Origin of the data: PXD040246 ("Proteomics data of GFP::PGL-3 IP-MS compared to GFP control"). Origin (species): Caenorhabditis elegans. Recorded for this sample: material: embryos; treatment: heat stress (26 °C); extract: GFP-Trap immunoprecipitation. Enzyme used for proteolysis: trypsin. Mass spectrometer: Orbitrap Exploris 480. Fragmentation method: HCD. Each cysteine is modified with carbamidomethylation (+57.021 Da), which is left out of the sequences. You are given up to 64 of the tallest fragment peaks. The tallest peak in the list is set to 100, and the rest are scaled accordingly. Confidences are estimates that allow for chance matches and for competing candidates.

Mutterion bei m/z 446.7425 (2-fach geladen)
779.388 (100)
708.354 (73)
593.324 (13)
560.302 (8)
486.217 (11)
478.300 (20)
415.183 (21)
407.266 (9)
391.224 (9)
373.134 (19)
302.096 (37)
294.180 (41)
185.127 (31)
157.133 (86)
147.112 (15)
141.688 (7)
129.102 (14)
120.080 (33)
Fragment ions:
mz,ion
147.112,y1 +K
294.180,y2 +F
407.266,y3 +L
478.300,y4 +A
593.324,y5 +D
708.354,y6 +D
779.388,y7 +A
185.127,b2 +LA
415.183,b4 +DD
486.217,b5 +A
129.102,y1-H2O
157.133,a2
302.096,internal-ADD
373.134,internal-ADDA
120.080,imm. F
Interpretation: LADDALFK
Confidence: confident
Monoisotopic mass: 891.4702 Da
Mass error: +0.3 ppm
Matched intensity: 96%
Cleavages seen: 7 of 7
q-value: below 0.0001
Source protein: Ribosome production factor 2 homolog (Y54E10A.10, Q9N3F0)
Species: Caenorhabditis elegans
Observed mass: 891.470 Da